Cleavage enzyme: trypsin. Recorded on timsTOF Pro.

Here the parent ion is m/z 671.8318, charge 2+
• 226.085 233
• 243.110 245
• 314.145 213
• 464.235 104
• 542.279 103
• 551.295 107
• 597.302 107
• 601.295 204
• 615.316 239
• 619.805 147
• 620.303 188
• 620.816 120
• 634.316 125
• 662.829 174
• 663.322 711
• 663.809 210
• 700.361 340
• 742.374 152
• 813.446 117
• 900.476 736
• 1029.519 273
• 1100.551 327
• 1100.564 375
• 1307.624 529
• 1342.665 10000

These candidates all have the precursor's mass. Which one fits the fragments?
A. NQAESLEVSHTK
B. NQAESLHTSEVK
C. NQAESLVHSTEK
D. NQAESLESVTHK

C (NQAESLVHSTEK).

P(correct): 99%
Fragment matches:
226.09: b2-NH3
243.11: b2
314.15: b3
464.24: y4
601.30: y5
662.83: parent-H2O(2+)
663.32: parent-NH3(2+)
700.36: y6
742.37: b7
813.45: y7
900.48: y8
1029.52: y9
1100.56: y10
1342.67: parent